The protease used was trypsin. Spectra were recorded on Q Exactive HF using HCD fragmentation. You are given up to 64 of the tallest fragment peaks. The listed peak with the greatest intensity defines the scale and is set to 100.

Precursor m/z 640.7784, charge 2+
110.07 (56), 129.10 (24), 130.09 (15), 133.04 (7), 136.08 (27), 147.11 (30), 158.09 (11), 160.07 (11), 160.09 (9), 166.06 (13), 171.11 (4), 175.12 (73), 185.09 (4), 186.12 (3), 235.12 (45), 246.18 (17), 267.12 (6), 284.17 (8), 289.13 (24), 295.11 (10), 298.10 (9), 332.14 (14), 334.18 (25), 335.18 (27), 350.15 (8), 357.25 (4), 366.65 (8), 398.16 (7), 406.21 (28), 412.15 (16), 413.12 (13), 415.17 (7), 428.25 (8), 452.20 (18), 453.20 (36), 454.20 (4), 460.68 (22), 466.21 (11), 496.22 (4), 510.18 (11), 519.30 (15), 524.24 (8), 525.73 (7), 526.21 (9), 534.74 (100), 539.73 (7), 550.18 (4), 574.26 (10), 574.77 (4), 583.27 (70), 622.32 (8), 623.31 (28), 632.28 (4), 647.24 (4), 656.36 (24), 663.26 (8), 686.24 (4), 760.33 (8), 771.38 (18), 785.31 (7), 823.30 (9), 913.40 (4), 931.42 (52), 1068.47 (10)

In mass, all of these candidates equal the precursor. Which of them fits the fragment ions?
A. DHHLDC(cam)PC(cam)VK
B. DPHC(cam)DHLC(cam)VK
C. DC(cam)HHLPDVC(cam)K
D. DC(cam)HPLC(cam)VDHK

Answer: B
Compare the matched b and y ions: 4 for A, 13 for B, 8 for C and 6 for D.

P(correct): 0.99
Fragment ions: y8++ at 534.74, y9++ at 583.27, imm H at 110.07, y7 at 931.42, internal-PH at 235.12, y1 at 147.11, y3 at 406.21, y5 at 656.36, y1-H2O at 129.10, y6 at 771.38, y2 at 246.18, y4 at 519.30, y1-NH3 at 130.09, b3-H2O at 332.14, y7++ at 466.21, b4 at 510.18, y8 at 1068.47, y9-H2O++ at 574.26, internal-HC(cam) at 298.10, b3 at 350.15, y8-H2O++ at 525.73, imm C(cam) at 133.04, internal-HC(cam)DH at 550.18, y7-H2O at 913.40, internal-PHC(cam)DH at 647.24, a2 at 185.09